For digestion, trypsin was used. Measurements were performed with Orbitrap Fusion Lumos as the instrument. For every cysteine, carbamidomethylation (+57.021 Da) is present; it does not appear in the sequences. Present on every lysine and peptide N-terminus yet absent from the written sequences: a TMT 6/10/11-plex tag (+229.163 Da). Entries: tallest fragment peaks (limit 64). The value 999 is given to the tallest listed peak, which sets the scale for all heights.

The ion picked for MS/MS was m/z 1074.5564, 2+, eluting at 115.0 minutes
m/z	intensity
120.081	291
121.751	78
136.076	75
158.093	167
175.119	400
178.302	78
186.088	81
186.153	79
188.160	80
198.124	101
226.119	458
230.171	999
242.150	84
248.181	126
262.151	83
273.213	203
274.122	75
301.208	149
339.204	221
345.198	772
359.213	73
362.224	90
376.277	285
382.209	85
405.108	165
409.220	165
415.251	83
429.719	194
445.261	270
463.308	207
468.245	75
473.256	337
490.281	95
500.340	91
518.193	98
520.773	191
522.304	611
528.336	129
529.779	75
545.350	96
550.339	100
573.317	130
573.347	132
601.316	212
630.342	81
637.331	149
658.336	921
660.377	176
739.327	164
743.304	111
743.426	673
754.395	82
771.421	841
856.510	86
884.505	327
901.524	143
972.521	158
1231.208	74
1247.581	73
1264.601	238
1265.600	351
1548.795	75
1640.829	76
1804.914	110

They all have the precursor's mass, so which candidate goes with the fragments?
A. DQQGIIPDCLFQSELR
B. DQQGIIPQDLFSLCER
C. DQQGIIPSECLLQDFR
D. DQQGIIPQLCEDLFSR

D, sequence DQQGIIPQLCEDLFSR.

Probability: 0.99
Assigned peaks:
120.081: imm(F)
158.093: y1-NH3
175.119: y1
186.088: int(QG)
198.124: int(PQ-CO)
226.119: int(PQ)
230.171: intact tag
242.150: int(QL)
262.151: y2
274.122: int(LC)
339.204: int(IPQ)
345.198: b1
405.108: int(CED)
409.220: y3
445.261: a2
473.256: b2
518.193: int(LCED)
522.304: y4
573.317: a3
601.316: b3
630.342: a4
637.331: y5
658.336: b4
743.304: int(PQLCED)
743.426: a5
754.395: b5-NH3
771.421: b5
856.510: a6
884.505: b6
1247.581: y10-NH3
1264.601: y10
1265.600: y10 iso1